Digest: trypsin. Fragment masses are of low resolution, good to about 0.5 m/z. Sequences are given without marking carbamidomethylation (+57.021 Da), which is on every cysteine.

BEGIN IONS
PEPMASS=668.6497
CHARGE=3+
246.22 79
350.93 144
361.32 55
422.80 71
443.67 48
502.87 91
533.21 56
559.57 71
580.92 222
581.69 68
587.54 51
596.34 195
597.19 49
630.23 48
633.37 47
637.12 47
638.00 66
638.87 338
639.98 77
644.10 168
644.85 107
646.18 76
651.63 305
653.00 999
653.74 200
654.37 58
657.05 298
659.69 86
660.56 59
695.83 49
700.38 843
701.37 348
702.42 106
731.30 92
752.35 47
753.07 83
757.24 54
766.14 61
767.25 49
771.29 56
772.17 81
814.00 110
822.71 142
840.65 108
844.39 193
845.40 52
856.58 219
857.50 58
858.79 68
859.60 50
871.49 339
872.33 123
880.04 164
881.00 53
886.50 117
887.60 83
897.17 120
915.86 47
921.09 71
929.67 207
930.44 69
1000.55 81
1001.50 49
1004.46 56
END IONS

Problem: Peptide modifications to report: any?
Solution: No, there is none to report.

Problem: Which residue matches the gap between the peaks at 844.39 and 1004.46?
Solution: The separation is 160.07, consistent with cysteine (C) with carbamidomethylation at residue mass 160.03.

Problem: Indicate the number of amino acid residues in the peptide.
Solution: Length: 16 residues.

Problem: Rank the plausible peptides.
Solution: GHLYEMICNWPEIDVK [99%]

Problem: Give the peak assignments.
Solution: b10(2+) (653.00), y6 (700.38), y9(2+) (580.92), b15(2+) (929.67), b7 (844.39), b14(2+) (880.04), y6(2+) (350.93), b13(2+) (822.71), y7 (886.50), b6 (731.30), b8(2+) (502.87), y7+i (887.60), y8 (1000.55), y2 (246.22), b7(2+) (422.80), b8 (1004.46), y3 (361.32), b7+i (845.40), y8+i (1001.50)